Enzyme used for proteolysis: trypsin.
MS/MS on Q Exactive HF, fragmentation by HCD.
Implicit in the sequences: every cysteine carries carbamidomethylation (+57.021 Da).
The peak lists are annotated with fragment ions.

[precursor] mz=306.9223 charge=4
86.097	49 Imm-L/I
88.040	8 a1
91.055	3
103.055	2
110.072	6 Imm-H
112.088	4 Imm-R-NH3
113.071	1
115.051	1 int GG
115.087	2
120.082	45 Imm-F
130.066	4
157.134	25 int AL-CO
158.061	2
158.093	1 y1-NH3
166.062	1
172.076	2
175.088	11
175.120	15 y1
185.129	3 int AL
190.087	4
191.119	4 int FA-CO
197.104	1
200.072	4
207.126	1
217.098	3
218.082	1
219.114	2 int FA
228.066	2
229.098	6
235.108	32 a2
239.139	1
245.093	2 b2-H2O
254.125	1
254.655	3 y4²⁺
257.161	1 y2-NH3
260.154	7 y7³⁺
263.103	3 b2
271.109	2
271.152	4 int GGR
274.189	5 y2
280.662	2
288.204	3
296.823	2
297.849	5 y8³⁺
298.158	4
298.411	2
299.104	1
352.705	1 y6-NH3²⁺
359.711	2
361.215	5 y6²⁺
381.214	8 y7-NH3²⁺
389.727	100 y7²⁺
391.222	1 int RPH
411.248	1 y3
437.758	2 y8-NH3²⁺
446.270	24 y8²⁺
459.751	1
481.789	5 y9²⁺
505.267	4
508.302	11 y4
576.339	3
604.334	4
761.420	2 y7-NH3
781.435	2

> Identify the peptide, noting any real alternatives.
{"DFALGGRPHVR": "99%"}

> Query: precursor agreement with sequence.
Calculated m/z 306.9204 implies an error of +6.3 ppm.

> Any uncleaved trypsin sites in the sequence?
Zero missed sites.